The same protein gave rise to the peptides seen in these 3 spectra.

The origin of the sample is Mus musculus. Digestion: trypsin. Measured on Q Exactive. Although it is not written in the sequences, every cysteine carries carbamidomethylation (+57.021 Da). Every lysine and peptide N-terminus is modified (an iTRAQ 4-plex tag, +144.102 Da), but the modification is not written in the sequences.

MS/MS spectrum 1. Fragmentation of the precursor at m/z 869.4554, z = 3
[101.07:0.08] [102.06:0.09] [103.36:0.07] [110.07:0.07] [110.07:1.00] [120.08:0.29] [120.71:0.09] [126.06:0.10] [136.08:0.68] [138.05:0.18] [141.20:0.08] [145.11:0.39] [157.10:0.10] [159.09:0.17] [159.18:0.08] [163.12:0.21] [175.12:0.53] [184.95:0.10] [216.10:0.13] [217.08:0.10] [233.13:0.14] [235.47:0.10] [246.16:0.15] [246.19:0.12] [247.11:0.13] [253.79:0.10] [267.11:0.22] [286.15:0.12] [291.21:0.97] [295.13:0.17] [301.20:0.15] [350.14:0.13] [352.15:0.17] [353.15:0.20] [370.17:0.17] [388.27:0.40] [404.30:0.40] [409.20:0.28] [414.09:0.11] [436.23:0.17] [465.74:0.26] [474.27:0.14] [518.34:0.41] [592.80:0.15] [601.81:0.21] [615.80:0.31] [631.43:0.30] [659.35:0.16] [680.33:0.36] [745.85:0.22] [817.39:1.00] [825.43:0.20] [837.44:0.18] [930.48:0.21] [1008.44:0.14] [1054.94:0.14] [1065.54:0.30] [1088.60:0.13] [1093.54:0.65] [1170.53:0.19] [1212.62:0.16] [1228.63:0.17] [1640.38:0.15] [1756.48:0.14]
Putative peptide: TREGNDLYHEMIESGVINLK
Assignment confidence: secure, 99%
Assigned peaks:
110.07  H immonium
817.39  b6
291.21  y1
136.08  Y immonium
1093.54  b8
518.34  y3
404.30  y2
145.11  intact tag
680.33  b10^2+
615.80  b9^2+
631.43  y4
1065.54  a8
409.20  b6^2+
465.74  b7^2+
745.85  b11^2+
267.11  int HE
930.48  b7
246.16  b1
286.15  b4-NH3^2+
217.08  int ES
157.10  int GV
102.06  E immonium

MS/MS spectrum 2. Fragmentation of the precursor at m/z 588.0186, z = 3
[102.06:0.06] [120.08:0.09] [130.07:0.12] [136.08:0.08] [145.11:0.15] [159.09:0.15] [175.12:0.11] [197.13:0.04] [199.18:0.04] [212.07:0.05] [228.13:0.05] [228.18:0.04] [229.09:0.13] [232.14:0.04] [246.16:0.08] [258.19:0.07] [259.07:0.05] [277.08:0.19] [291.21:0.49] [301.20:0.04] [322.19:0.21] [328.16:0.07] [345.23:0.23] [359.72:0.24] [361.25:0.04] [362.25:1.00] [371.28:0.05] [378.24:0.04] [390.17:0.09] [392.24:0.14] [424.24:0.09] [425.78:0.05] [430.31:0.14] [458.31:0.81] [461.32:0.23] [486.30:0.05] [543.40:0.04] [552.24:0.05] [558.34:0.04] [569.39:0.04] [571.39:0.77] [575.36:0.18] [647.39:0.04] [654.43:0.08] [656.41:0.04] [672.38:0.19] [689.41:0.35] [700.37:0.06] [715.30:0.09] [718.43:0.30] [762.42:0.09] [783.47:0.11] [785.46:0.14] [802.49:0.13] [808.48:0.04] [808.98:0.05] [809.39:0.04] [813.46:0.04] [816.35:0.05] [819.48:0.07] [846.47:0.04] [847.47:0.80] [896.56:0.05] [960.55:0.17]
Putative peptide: TVLIM(ox)ELINNVAK
Assignment confidence: secure, 99%
Assigned peaks:
362.25  y2
458.31  b3
847.47  b6
571.39  b4
291.21  y1
689.41  y5
718.43  b5
461.32  y3
345.23  b2
277.08  int M(ox)E
672.38  y5-NH3
575.36  y4
960.55  b7
145.11  intact tag
785.46  y6-NH3
430.31  a3
802.49  y6
229.09  int NN
783.47  b6-CH4SO
390.17  int IM(ox)E
654.43  b5-CH4SO
246.16  b1
819.48  a6
328.16  int NNV
102.06  E immonium
259.07  int M(ox)E-H2O
228.13  int IN
896.56  b7-CH4SO
558.34  y4-NH3
543.40  a4

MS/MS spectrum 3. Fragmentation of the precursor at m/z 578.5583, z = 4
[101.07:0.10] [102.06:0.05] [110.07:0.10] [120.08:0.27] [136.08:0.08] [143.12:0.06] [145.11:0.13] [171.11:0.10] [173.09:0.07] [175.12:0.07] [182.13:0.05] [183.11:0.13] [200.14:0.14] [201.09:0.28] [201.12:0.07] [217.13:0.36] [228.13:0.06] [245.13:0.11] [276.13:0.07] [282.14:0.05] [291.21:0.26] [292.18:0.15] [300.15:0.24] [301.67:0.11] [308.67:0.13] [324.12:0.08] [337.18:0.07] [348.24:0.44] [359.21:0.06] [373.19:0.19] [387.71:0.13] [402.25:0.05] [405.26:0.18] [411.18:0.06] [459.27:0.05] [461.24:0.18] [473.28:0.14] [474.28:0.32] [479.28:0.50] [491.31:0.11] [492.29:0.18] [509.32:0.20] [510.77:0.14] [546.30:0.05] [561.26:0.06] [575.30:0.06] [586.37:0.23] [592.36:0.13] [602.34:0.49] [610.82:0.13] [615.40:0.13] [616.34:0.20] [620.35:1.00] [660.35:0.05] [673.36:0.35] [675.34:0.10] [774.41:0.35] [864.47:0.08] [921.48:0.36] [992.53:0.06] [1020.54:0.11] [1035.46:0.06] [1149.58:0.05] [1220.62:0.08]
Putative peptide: FLSQPFQVAEVFTGHMGK
Assignment confidence: secure, 99%
Assigned peaks:
620.35  b4
479.28  y3
602.34  b4-H2O
348.24  y2
921.48  y7
217.13  int PF-CO
673.36  y5
774.41  y6
474.28  b3-H2O
201.09  int AE
120.08  F immonium
291.21  y1
300.15  y4-NH3^2+
616.34  y4
373.19  int QPF
492.29  b3
461.24  y7^2+
405.26  b2
292.18  b1
200.14  int QV-CO
510.77  y8^2+
183.11  int LS-H2O
145.11  intact tag
592.36  a4
610.82  y10^2+
308.67  y4^2+
387.71  y6^2+
1020.54  y8
245.13  int PF
110.07  H immonium
171.11  int VA
101.07  Q immonium
864.47  b6
1220.62  y10
337.18  y5^2+
201.12  int LS
276.13  int FQ
173.09  int AE-CO
575.30  y9^2+
228.13  int QV
143.12  int VA-CO
992.53  b7
660.35  y11^2+
1149.58  y9
102.06  E immonium

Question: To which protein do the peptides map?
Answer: ATP synthase F(1) complex catalytic subunit beta, mitochondrial (Atp5f1b, P56480).

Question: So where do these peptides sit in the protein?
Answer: TVLIMELINNVAK (213-225), TREGNDLYHEMIESGVINLK (240-259), FLSQPFQVAEVFTGHMGK (463-480).

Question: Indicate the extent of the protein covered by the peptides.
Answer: 51 of 529 residues; coverage 10%.